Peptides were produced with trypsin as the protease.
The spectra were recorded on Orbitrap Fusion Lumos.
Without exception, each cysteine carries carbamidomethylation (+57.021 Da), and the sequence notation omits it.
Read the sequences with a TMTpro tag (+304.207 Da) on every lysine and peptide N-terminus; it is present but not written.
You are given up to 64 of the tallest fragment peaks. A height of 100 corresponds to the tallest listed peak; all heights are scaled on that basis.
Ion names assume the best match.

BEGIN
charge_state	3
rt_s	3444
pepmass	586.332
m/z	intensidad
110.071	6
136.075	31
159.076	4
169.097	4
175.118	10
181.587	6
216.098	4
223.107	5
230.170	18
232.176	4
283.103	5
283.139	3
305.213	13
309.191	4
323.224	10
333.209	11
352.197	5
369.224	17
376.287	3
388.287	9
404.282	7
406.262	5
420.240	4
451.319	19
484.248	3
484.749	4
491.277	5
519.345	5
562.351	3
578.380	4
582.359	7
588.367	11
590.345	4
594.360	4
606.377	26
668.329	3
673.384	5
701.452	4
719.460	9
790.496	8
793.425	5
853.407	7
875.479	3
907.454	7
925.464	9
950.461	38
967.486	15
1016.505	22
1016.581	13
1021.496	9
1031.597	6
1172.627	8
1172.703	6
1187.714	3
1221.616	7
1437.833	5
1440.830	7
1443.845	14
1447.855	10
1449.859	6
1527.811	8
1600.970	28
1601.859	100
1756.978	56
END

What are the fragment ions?
175.118 (y1+ +R) | 369.224 (y3+ +PP) | 967.486 (y8+) | 484.248 (y8++) | 406.262 (b1+ +T) | 519.345 (b2+ +L) | 606.377 (b3+ +S) | 719.460 (b4+ +L) | 790.496 (b5+ +A) | 352.197 (y3-NH3+) | 668.329 (y5-NH3+) | 853.407 (y7-NH3+) | 950.461 (y8-NH3+) | 1021.496 (y9-NH3+) | 1221.616 (y11-NH3+) | 588.367 (b3-H2O+) | 701.452 (b4-H2O+) | 578.380 (a3+) | 1756.978 (precursor+) | 283.139 (int. PGQ) | 305.213 (intact tag)

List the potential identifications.
TLSLAPGQCRPPR
Assignment confidence: very high, 99%
Lower-ranked matches: none

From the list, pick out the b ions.
b1, b2, b3, b4 and b5.

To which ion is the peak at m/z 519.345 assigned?
The peak at m/z 519.345 is the ion b2+, which here means the first 2 residues (TL), charge 1+.